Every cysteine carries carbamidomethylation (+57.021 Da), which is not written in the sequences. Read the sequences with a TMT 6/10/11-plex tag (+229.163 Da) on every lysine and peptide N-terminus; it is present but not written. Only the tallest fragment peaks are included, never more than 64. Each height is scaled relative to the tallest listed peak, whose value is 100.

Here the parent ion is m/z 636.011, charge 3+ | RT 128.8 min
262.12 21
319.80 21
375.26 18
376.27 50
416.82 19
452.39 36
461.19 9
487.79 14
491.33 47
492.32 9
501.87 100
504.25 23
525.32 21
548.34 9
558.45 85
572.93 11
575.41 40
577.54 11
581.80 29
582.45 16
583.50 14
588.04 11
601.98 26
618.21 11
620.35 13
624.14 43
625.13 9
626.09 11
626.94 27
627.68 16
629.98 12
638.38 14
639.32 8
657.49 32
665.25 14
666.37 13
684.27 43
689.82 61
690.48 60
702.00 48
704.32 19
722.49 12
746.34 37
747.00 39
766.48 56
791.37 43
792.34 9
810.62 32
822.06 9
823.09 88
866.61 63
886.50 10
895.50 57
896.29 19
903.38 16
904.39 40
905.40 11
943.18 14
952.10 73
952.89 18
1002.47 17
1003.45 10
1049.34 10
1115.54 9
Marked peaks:
ion	m/z
y2 +SR	262.12
y3 +L	375.26
y4 +E	504.25
y5 +A	575.41
y6 +E	704.32
y7 +S	791.37
y8 +L	904.39
b7	903.38
b8 +V	1002.47
b8 2+	501.87
b9 +L	1115.54
b9 2+	558.45
b10 2+ +S	601.98
b12 2+ +EA	702.00
b13 2+ +E	766.48
b14 2+ +L	823.09
b15 2+ +S	866.61
y7 M+1	792.34
y8 M+1	905.40
Matches: {"IIGGDM[Oxidation]AVLSEAELSR": "confident, 99%"}
Chemical formula: C78[13C]4H141N20[15N]O28S | Matched intensity: 41% | Backbone bonds with an ion: 9 of 15 | Neutral mass: 1905.011 Da

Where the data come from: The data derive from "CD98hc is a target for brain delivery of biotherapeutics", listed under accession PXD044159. The sample comes from Homo sapiens. The proteins had been digested by trypsin. Tandem mass spectra were obtained on Orbitrap Fusion by means of CID fragmentation. Fragment tolerance: 0.5 m/z.